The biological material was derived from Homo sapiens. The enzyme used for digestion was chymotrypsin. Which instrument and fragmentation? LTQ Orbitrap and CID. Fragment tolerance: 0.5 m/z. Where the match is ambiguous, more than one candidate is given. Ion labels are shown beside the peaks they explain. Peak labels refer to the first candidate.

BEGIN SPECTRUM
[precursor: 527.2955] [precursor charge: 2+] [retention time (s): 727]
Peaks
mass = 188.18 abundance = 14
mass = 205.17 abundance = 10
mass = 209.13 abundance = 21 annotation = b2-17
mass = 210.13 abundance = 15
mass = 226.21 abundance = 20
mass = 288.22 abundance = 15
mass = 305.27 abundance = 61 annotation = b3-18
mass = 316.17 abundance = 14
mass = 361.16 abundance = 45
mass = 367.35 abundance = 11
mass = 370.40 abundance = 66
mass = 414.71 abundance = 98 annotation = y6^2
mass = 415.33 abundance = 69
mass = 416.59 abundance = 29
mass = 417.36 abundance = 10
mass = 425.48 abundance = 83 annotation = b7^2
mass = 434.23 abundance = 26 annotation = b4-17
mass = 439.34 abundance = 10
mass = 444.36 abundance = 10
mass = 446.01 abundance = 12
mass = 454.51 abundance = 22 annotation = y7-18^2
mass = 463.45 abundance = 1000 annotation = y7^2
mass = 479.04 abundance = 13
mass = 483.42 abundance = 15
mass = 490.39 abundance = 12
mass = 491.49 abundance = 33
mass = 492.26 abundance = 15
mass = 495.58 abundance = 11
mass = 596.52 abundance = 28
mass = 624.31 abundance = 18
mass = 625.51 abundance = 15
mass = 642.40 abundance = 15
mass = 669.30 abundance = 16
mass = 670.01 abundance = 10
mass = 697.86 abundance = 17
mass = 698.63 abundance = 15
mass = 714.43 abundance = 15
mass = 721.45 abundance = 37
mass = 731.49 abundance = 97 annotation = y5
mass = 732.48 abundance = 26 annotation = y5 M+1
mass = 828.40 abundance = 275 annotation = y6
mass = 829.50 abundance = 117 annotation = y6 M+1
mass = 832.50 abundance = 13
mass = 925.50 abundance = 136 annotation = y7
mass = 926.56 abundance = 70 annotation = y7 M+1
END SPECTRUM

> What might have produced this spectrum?
* KPPQRLEW	firm, 99%

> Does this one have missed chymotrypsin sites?
Yes, 1: after L6.